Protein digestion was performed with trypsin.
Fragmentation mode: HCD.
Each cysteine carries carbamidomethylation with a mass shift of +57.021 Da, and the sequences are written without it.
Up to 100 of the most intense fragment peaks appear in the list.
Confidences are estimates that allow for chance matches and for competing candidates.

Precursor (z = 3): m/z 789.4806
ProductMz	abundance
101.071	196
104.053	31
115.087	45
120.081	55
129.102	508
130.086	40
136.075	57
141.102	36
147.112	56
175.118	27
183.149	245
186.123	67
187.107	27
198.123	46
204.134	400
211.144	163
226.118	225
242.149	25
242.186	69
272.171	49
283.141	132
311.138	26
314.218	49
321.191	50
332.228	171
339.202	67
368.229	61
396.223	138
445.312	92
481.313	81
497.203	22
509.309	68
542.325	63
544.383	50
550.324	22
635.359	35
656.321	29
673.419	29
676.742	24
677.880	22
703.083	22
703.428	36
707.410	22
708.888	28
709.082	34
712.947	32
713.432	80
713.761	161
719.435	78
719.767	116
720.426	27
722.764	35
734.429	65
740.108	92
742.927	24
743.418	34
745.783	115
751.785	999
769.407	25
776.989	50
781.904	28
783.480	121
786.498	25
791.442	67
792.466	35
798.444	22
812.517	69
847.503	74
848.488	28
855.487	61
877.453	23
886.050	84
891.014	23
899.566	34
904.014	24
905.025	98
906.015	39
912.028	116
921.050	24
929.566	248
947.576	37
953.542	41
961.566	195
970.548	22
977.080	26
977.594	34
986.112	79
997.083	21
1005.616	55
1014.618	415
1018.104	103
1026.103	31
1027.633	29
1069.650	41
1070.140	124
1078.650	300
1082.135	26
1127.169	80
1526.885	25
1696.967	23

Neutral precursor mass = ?
2365.420 Da, found by subtracting 1.00728 from the m/z and multiplying the difference by 3.

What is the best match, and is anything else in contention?
LPQGLSFAKRLQQLIEVLKGK - very high, 99%

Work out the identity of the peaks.
101.071  Q immonium
120.081  F immonium
129.102  y1-H2O
130.086  y1-NH3
147.112  y1
183.149  a2
186.123  y2-H2O
187.107  y2-NH3
198.123  internal-PQ-CO
204.134  y2
211.144  b2
226.118  internal-PQ
242.149  internal-LQ
242.186  internal-LK
283.141  internal-PQG
314.218  y3-H2O
321.191  b3-H2O
332.228  y3
339.202  b3
368.229  a4
396.223  b4
445.312  y4
481.313  a5
509.309  b5
544.383  y5
673.419  y6
712.947  y12 2+
719.435  y19 3+
719.767  y19 3+ isotope
734.429  b13 2+
743.418  b7
751.785  y20 3+
776.989  y13 2+
783.480  p-H2O 3+
786.498  y7
812.517  y14 2+
847.503  b15 2+
886.050  y15 2+
912.028  b16 2+
921.050  y16-NH3 2+
929.566  y16 2+
961.566  b17 2+
977.594  y17-NH3 2+
986.112  y17 2+
1005.616  y18-H2O 2+
1014.618  y18 2+
1018.104  b18 2+
1027.633  y9
1069.650  y19-H2O 2+
1070.140  y19-NH3 2+
1078.650  y19 2+
1082.135  b19 2+
1127.169  y20 2+